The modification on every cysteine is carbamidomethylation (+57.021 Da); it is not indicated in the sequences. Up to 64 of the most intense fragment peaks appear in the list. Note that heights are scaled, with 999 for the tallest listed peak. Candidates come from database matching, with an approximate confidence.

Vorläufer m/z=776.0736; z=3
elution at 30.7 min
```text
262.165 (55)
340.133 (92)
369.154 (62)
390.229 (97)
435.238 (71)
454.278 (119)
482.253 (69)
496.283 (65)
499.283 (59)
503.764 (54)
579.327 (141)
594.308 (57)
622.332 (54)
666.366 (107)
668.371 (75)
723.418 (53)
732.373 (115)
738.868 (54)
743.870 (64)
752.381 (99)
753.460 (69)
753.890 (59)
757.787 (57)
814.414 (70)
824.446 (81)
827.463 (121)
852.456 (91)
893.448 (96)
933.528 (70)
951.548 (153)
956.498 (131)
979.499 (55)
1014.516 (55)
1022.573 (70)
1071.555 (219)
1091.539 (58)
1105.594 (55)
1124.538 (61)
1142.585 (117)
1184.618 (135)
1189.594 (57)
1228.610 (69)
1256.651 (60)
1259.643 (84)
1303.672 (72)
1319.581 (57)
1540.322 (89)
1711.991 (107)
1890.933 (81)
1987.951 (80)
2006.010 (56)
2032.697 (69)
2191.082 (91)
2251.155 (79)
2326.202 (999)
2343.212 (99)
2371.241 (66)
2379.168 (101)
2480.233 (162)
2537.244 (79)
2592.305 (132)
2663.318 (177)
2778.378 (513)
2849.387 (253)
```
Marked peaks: y5 579.327; y6 666.366; y7²⁺ 390.229; y9 951.548; y10 1022.573; b7 827.463; b8 956.498; b13²⁺ 738.868; y9-H2O 933.528; prec 2326.202
Ranking: {"LRSEDLLEQGYATALSGHPLR": "good"}
Monoisotopic mass: 2325.2077 Da
Bond coverage: 8 of 20
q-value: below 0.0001
Measured neutral mass: 2325.199 Da

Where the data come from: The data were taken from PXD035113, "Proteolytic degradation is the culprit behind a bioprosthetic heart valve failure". Species: Homo sapiens. The study asks which factors drive structural valve deterioration of bioprosthetic heart valves fixed with ethylene glycol diglycidyl ether (EGDE) instead of glutaraldehyde. Proteomes of EGDE-treated bioprosthetic valves explanted because of structural valve deterioration were compared with native aortic valves excised for calcific aortic valve disease. The proteins were cleaved with trypsin. Spectra from maXis.